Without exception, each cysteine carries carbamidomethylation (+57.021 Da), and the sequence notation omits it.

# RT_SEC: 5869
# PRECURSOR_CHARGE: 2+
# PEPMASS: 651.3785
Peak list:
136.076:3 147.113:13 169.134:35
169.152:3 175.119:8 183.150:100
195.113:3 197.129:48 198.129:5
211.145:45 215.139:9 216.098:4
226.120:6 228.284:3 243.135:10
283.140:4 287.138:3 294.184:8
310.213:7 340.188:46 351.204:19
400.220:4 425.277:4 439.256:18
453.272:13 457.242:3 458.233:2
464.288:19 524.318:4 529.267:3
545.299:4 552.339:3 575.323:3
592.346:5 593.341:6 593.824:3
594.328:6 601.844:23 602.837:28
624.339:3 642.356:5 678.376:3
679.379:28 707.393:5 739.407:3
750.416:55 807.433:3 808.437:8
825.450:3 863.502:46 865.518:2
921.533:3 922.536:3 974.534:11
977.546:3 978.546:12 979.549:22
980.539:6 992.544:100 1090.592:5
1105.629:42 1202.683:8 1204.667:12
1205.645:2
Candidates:
1. VPIEIASQLGFK [99%]
Modifications: none; Molecular formula: C61H100N14O17; From protein: Carboxylic ester hydrolase (101740845, A0A8R2AIW5); Protein positions: 241-252; Taxon: Bombyx mori; Precursor neutral mass: 1300.742 Da
Peak annotations: 147.113 -> y1+ +K | 294.184 -> y2+ +F | 351.204 -> y3+ +G | 464.288 -> y4+ +L | 592.346 -> y5+ +Q | 679.379 -> y6+ +S | 750.416 -> y7+ +A | 863.502 -> y8+ +I | 992.544 -> y9+ +E | 1105.629 -> y10+ +I | 1202.683 -> y11+ +P | 601.844 -> y11++ | 197.129 -> b2+ +VP | 310.213 -> b3+ +I | 439.256 -> b4+ +E | 552.339 -> b5+ +I | 575.323 -> y5-NH3+ | 974.534 -> y9-H2O+ | 169.134 -> a2+ | 183.150 -> internal PI-CO | 211.145 -> internal PI | 215.139 -> internal IE-CO | 216.098 -> internal SQ | 243.135 -> internal IE | 287.138 -> internal ASQ | 340.188 -> internal PIE | 400.220 -> internal IASQ | 453.272 -> internal PIEI

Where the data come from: Species: Bombyx mori. Sample conditions: material: whole animal; time: pupa, day 3 post-pupation; stage: pupa. Proteins were subjected to digestion with trypsin. The mass spectrometer used was Orbitrap Exploris 480, with HCD as the fragmentation method.